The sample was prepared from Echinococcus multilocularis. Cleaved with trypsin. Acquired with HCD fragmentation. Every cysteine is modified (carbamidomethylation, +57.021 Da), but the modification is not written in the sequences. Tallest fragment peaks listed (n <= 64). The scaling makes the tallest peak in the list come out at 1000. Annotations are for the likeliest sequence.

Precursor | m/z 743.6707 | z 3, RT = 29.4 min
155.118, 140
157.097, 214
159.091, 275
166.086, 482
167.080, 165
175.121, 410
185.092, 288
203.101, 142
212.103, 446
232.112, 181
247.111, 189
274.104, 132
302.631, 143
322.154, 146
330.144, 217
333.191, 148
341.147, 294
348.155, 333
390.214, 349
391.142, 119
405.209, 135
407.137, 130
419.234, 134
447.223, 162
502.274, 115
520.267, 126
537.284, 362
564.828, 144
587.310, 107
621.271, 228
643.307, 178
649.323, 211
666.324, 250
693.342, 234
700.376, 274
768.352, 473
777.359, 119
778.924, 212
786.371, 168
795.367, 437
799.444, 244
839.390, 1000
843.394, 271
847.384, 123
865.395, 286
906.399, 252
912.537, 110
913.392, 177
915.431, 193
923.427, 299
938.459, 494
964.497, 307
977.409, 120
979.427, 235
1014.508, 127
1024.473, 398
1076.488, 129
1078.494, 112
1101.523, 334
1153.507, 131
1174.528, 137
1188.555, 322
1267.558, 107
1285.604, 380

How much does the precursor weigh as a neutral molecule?
2227.990 Da, calculated as (m/z − 1.00728) × 3.

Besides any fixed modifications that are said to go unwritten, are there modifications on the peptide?
None.

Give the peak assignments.
y2 333.191, y3 390.214, y4 537.284, y5 666.324, y6 795.367, y7 923.427, y8 1024.473, y9 1153.507, y10 1267.558, b5 649.323, b7 865.395, b9 1076.488, y6-H2O 777.359, y7-NH3 906.399, b7-H2O 847.384, internal EPN 341.147, Imm-W 159.091

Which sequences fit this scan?
YDKLESEPNETQEEFGWK
How sure: 0.99

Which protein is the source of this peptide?
Transmembrane 9 superfamily member (EmuJ_000530300, A0A068Y0L6), residues 227 to 244.

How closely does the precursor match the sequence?
Calculation gives m/z 743.6709, hence an error of -0.3 ppm.

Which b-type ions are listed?
b5, b7 and b9.

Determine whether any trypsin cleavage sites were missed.
Cleavage did not occur after K3; the total is 1.